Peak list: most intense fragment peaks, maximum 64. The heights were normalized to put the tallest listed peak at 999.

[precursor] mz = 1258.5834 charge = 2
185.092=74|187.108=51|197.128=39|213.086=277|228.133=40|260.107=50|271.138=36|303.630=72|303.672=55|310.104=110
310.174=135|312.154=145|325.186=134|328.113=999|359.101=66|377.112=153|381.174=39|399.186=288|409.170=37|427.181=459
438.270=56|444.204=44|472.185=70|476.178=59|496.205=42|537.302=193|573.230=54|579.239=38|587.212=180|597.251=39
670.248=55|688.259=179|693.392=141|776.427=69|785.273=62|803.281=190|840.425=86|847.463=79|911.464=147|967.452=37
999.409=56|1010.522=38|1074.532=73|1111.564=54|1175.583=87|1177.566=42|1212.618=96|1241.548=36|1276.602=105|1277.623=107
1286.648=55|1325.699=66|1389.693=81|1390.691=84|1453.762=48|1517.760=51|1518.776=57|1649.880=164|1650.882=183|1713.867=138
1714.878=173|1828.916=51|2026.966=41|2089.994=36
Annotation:
185.092 a2+
197.128 int(PV)
213.086 b2+
228.133 int(VQ)
260.107 int(VC(cam))
271.138 int(GVN)
310.104 b3-H2O+
310.174 y2+
312.154 int(PDV)
325.186 int(PVQ)
328.113 b3+
359.101 int(C(cam)TD-H2O)
377.112 int(C(cam)TD)
399.186 a4+
409.170 b4-H2O+
427.181 b4+
438.270 int(PVQL)
472.185 int(PDVC(cam))
476.178 int(DVC(cam)T)
537.302 y4+
573.230 int(PDVC(cam)T)
587.212 b5+
670.248 b6-H2O+
688.259 b6+
693.392 y6+
776.427 y7-CH4SO+
785.273 b7-H2O+
803.281 b7+
840.425 y7+
847.463 y8-CH4SO+
911.464 y8+
999.409 b9+
1010.522 y9-CH4SO+
1074.532 y9+
1175.583 y10+
1212.618 y11-CH4SO+
1276.602 y11+
1325.699 y12-CH4SO+
1389.693 y12+
1390.691 y12+ isotope
1453.762 y13-CH4SO+
1517.760 y13+
1518.776 y13+ isotope
1649.880 y15-CH4SO+
1650.882 y15-CH4SO+ isotope
1713.867 y15+
1714.878 y15+ isotope
1828.916 y16+
2089.994 y18+
Best match: DPDVC(cam)TDPVQLTTYAM(ox)GVNIYK, probability 0.99
Modifications: carbamidomethylation on C5 and oxidation on M16
Molecular formula: C109H170N26O38S2
Precursor mass error: -3.5 ppm
Explained intensity: 89%
Bond coverage: 16 of 21
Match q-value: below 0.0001
Protein match: Large ribosomal subunit protein mL54 (MRPL54, Q6P161)
Species: Homo sapiens
Measured neutral mass: 2515.152 Da

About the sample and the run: Species listed for the study: Caenorhabditis elegans and Homo sapiens. Protein digestion was performed with trypsin. Instrument: Q Exactive HF (fragmentation by HCD).